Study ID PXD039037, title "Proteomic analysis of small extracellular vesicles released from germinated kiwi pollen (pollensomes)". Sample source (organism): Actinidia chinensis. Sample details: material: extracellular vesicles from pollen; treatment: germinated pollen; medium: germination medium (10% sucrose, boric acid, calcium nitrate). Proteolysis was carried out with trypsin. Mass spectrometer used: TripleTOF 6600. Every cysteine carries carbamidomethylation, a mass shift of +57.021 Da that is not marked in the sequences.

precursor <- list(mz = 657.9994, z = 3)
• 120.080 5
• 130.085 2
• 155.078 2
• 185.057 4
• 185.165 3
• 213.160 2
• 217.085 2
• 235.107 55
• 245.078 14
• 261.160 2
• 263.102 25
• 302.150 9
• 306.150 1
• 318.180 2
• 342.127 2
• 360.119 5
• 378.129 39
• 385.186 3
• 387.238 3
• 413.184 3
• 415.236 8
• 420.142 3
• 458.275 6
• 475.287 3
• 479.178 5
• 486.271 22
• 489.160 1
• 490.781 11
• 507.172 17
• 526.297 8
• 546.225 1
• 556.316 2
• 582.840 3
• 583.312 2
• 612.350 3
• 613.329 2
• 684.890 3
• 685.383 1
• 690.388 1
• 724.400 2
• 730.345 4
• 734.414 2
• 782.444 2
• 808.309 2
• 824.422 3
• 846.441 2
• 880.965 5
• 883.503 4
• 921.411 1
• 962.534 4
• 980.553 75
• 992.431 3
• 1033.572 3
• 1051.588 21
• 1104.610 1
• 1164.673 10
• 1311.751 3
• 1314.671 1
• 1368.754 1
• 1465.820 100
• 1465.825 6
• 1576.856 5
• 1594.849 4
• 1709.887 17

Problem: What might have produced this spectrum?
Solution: DFDEPGFLAPTGLHLGGTK, 0.99

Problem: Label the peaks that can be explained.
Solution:
1465.820  y15
980.553  y10
235.107  a2
378.129  b3
263.102  b2
486.271  int(PGFLA)
1051.588  y11
1709.887  y17
507.172  b4
245.078  int(DE)
490.781  y10++
1164.673  y12
302.150  int(PGF)
526.297  y11++
415.236  int(PGFL)
479.178  a4
360.119  b3-H2O
1576.856  y16-H2O
120.080  F immonium
1594.849  y16
883.503  y9
962.534  y10-H2O
684.890  y14++
1311.751  y13
582.840  y12++
475.287  y5
612.350  y6
1033.572  y11-H2O
992.431  b9
724.400  y15-H2O++
846.441  y17-H2O++
318.180  int(GFL)
342.127  int(DEP)
808.309  b7
130.085  y1-NH3
782.444  y8
261.160  int(FL)
921.411  b8
489.160  b4-H2O
1368.754  y14

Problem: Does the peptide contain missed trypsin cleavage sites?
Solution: Missed sites: 0.